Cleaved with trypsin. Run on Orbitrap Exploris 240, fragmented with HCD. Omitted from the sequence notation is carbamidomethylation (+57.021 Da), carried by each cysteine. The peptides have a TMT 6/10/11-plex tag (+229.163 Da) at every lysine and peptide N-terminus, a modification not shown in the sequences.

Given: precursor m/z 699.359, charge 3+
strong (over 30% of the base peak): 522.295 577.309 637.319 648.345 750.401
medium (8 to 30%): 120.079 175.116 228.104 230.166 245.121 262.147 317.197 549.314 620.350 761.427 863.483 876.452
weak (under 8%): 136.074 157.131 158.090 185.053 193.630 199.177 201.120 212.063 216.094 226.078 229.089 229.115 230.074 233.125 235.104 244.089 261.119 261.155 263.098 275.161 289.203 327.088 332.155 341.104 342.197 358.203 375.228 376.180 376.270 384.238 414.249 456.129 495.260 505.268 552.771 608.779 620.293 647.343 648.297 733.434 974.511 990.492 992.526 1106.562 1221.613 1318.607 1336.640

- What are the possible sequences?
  {"SPYAIDNNELLDFLSR": "99%"}

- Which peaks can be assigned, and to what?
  [(175.12, "y1"), (262.15, "y2"), (375.23, "y3"), (522.30, "y4"), (637.32, "y5"), (750.40, "y6"), (863.48, "y7"), (992.53, "y8"), (1106.56, "y9"), (317.20, "b1"), (414.25, "b2"), (577.31, "b3"), (648.35, "b4"), (761.43, "b5"), (876.45, "b6"), (990.49, "b7"), (158.09, "y1-17"), (245.12, "y2-17"), (358.20, "y3-17"), (505.27, "y4-17"), (620.29, "y5-17"), (974.51, "y8-18"), (1318.61, "y11-17"), (289.20, "a1"), (549.31, "a3"), (620.35, "a4"), (733.43, "a5"), (201.12, "int(LS)"), (216.09, "int(NE-28)"), (226.08, "int(NE-18)"), (229.09, "int(NN)"), (229.12, "int(ID)"), (230.07, "int(DN)"), (233.13, "int(PY-28)"), (235.10, "int(YA)"), (244.09, "int(NE)"), (261.12, "int(PY)"), (261.16, "int(FL)"), (263.10, "int(DF)"), (332.16, "int(PYA)"), (342.20, "int(LLD)"), (376.18, "int(LDF)"), (120.08, "imm(F)"), (136.07, "imm(Y)"), (230.17, "cleaved tag")]

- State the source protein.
  Multiple C2 and transmembrane domain-containing protein 1 (Mctp1, E9PV86), residues 906 to 921.